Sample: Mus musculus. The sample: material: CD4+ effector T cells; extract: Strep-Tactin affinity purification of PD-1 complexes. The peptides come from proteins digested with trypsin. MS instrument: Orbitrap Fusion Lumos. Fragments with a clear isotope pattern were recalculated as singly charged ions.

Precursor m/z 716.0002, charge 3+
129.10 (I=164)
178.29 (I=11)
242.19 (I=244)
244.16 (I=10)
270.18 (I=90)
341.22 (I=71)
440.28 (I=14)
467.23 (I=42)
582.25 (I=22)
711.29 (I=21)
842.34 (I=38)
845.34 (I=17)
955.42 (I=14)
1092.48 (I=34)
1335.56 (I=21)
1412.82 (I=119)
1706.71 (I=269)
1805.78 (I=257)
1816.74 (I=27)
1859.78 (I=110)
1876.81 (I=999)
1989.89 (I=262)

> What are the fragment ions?
467.23 -> y3 +YER, 582.25 -> y4 +D, 711.29 -> y5 +E, 842.34 -> y6 +M, 955.42 -> y7 +L, 1092.48 -> y8 +H, 1335.56 -> y10 +NE, 1706.71 -> y13 +NQE, 1805.78 -> y14 +V, 1876.81 -> y15 +A, 1989.89 -> y16 +L, 270.18 -> b2 +[Carbamidomethyl]-VL, 341.22 -> b3 +A, 440.28 -> b4 +V, 845.34 -> y13-NH3^2+, 1859.78 -> y15-NH3, 129.10 -> a1, 242.19 -> a2

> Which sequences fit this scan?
{"[Carbamidomethyl]-VLAVNQENEHLMEDYER": "85%"}

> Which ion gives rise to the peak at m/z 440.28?
Identity of m/z 440.28: b4 - the first 4 residues (VLAV), charge 1+.

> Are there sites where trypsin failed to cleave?
It has none.